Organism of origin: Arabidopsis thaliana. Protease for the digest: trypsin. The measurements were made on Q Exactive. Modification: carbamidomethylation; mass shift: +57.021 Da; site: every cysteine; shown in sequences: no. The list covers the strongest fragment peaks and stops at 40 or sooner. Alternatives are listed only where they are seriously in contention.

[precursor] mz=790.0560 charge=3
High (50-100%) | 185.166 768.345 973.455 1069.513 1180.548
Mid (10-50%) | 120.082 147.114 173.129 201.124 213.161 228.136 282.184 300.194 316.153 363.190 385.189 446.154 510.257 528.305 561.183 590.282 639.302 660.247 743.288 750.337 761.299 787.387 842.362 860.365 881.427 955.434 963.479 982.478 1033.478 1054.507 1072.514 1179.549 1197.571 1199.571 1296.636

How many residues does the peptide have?
Residue count: 22.

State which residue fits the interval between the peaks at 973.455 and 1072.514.
Taking the difference yields 99.059, in agreement with valine (V), residue mass 99.068.

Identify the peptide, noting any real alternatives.
#1 LVSLDSGDADVVQSTIEEFSEK, probability 99%

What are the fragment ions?
| m/z | ion |
|---|---|
| 147.114 | y1 |
| 363.190 | y3 |
| 510.257 | y4 |
| 639.302 | y5 |
| 768.345 | y6 |
| 881.427 | y7 |
| 982.478 | y8 |
| 1069.513 | y9 |
| 1197.571 | y10 |
| 1296.636 | y11 |
| 213.161 | b2 |
| 300.194 | b3 |
| 528.305 | b5 |
| 787.387 | b8 |
| 973.455 | b10 |
| 1072.514 | b11 |
| 750.337 | y6-H2O |
| 1179.549 | y10-H2O |
| 1180.548 | y10-NH3 |
| 590.282 | y10-H2O 2+ |
| 282.184 | b3-H2O |
| 955.434 | b10-H2O |
| 1054.507 | b11-H2O |
| 185.166 | a2 |
| 173.129 | internal-SL-CO |
| 201.124 | internal-SL |
| 228.136 | internal-VQ |
| 316.153 | internal-SLD |
| 120.082 | imm. F |

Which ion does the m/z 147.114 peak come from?
The peak at m/z 147.114 comes from y1, that is, the last residue (K), charge 1+.

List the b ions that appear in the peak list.
b2, b3, b5, b8, b10 and b11.

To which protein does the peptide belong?
3-hydroxyisobutyryl-CoA hydrolase-like protein 5 (At1g06550, Q9SHJ8), residues 202 to 223 (shared; other genes: 3).